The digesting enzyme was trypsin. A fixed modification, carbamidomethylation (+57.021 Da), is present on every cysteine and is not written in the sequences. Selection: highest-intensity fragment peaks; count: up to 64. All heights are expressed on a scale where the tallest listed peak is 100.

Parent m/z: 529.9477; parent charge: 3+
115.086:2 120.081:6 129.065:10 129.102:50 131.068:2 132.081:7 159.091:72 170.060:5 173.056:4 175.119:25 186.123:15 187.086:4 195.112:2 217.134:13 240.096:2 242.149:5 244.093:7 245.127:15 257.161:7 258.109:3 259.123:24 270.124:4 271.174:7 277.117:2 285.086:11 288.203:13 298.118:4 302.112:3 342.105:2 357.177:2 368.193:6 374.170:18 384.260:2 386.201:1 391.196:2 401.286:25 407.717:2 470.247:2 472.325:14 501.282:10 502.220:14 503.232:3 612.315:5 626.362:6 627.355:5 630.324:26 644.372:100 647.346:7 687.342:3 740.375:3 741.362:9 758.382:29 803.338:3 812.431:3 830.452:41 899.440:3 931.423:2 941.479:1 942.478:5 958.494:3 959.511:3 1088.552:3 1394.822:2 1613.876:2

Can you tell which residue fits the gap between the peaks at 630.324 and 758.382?
Measured gap 128.058 versus residue mass 128.059: a match to glutamine (Q).

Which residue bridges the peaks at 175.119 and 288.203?
gap=113.084; residue=leucine or isoleucine (L/I); residue mass=113.084

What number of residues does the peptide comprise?
Peptide length = 14 residues.

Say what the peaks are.
y(1) at 175.119, y(2) at 288.203, y(3) at 401.286, y(4) at 472.325, y(6) at 644.372, y(7) at 830.452, b(2) at 129.065, b(3) at 257.161, b(5) at 501.282, b(6) at 630.324, b(7) at 758.382, y(2)-NH3 at 271.174, y(3)-NH3 at 384.260, y(8)-NH3 at 941.479, b(3)-H2O²⁺ at 120.081, b(6)-H2O at 612.315, b(7)-H2O at 740.375, b(7)-NH3 at 741.362, N[Deamidated]G internal at 173.056, GK internal at 186.123, PF-CO internal at 217.134, EQ-H2O internal at 240.096, GAL internal at 242.149, N[Deamidated]GA internal at 244.093, PF internal at 245.127, EQ internal at 258.109, FE internal at 277.117, WN[Deamidated] internal at 302.112, N[Deamidated]GAL internal at 357.177, PFE internal at 374.170, PFEQWN[Deamidated] internal at 803.338, Imm-W at 159.091

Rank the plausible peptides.
1) AGKPFEQWN[Deamidated]GALLR: 0.95

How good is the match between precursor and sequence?
Error in ppm: +0.5 (calculated m/z 529.9475).